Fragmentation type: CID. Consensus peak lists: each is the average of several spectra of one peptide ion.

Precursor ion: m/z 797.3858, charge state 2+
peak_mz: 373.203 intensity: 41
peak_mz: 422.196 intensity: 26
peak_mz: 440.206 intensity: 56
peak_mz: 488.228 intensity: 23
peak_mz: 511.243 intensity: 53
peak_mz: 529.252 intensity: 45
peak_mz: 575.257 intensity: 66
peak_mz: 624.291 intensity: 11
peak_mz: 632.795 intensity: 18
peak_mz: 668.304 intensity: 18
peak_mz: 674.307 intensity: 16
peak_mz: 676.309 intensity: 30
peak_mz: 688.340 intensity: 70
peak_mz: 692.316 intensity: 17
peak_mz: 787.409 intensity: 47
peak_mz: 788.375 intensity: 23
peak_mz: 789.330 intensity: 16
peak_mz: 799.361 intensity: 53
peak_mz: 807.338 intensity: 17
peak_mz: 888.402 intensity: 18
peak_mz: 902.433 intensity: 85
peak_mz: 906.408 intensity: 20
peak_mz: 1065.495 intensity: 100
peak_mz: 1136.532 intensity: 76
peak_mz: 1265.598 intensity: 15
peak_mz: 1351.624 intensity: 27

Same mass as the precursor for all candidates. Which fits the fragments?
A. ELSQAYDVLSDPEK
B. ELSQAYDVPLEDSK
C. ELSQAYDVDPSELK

ELSQAYDVLSDPEK, listed as A.

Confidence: confident, 99%
Fragment matches:
373.203  y3
440.206  b4-H2O
488.228  y4
511.243  b5-H2O
529.252  b5
575.257  y5
624.291  y11-NH3²⁺
632.795  y11²⁺
674.307  b6-H2O
676.309  y12²⁺
688.340  y6
692.316  b6
787.409  y7
788.375  prec-H2O²⁺
789.330  b7-H2O
807.338  b7
888.402  b8-H2O
902.433  y8
906.408  b8
1065.495  y9
1136.532  y10
1351.624  y12